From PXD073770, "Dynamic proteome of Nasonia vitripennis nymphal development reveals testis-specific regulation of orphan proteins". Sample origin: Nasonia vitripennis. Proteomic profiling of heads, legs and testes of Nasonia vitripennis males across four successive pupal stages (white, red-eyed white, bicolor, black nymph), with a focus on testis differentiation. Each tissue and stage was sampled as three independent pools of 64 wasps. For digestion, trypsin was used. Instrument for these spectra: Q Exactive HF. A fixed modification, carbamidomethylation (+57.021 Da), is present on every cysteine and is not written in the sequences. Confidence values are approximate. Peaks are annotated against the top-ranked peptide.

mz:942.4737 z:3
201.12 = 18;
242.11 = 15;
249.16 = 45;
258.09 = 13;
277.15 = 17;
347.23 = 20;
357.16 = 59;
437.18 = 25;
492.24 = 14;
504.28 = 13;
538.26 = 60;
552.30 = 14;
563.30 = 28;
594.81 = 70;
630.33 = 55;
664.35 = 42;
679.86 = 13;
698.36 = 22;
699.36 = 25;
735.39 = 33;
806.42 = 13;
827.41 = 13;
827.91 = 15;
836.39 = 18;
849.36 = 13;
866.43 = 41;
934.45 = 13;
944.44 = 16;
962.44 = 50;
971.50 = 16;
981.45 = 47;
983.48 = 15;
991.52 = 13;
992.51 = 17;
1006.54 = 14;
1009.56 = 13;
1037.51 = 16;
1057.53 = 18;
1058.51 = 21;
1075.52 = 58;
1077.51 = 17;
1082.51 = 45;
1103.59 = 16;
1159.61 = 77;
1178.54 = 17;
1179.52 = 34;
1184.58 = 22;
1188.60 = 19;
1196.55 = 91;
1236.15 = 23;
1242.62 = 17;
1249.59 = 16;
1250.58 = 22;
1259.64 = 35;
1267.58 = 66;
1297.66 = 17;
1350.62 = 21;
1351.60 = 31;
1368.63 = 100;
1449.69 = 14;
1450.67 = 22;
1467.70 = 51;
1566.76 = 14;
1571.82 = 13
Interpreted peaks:
  347.23 y3 +SLK
  563.30 y5 +SE
  664.35 y6 +T
  735.39 y7 +A
  866.43 y8 +M
  981.45 y9 +D
  1082.51 y10 +T
  1196.55 y11 +N
  1267.58 y12 +A
  1368.63 y13 +T
  1467.70 y14 +V
  1566.76 y15 +V
  277.15 b2 +YI
  437.18 b3 +C
  849.36 b7
  962.44 b8 +I
  1075.52 b9 +I
  1188.60 b10 +L
  1259.64 b11 +A
  1178.54 y11-H2O
  1179.52 y11-NH3
  1249.59 y12-H2O
  1350.62 y13-H2O
  1351.60 y13-NH3
  1449.69 y14-H2O
  1450.67 y14-NH3
  944.44 b8-H2O
  1057.53 b9-H2O
  1242.62 b11-NH3
  249.16 a2
  934.45 a8
  201.12 internal-SI
Rank 1: YICNPNSIILAVVTANTDMATSESLK
Probability correct: 99%
Formula: C121H201N31O42S2
Monoisotopic mass: 2824.3987 Da
Mass error: +0.2 ppm
Bond coverage: 18 of 25
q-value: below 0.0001
Measured neutral mass: 2824.399 Da
Order not fixed by the main ion series: Y1-I2, N4-S7, S22-E23, S24-K26